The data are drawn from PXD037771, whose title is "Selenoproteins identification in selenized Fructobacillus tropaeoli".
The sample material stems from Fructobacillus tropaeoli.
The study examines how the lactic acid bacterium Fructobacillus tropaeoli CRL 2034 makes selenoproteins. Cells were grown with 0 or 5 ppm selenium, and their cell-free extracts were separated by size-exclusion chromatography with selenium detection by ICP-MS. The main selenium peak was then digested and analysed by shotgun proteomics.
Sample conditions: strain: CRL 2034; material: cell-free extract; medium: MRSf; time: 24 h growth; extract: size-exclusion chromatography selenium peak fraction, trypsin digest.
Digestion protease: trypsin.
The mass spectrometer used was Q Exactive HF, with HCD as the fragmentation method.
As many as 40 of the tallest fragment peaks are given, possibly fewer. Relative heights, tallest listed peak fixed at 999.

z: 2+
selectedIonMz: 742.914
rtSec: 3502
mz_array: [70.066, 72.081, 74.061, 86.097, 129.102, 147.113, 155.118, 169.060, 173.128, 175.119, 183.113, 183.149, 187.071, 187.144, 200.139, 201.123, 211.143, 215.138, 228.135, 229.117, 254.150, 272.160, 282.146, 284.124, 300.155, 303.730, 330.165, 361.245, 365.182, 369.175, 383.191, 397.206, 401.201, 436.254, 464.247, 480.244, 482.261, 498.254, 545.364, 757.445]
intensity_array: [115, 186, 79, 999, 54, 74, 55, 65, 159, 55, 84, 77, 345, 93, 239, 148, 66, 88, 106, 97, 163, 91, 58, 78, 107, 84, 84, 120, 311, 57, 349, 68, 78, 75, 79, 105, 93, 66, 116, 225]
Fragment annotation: 147.11 -> y1+; 361.25 -> y3+; 545.36 -> y5+; 757.45 -> y7+; 187.07 -> b2+; 300.16 -> b3+; 401.20 -> b4+; 129.10 -> y1-H2O+; 169.06 -> b2-H2O+; 282.15 -> b3-H2O+; 383.19 -> b4-H2O+; 482.26 -> b5-H2O+; 272.16 -> a3+; 173.13 -> int(TV-CO); 183.11 -> int(TV-H2O); 187.14 -> int(LT-CO); 201.12 -> int(TV); 215.14 -> int(LT); 229.12 -> int(VE); 284.12 -> int(PDA); 330.17 -> int(TVE); 397.21 -> int(PDAL); 498.25 -> int(PDALT); 70.07 -> Imm-P; 72.08 -> Imm-V; 74.06 -> Imm-T; 86.10 -> Imm-L/I
Peptide candidates:
  EGLTVEVPDALTIK 99%
PTMs: none; Matched intensity: 74%; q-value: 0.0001; Taxon: Fructobacillus tropaeoli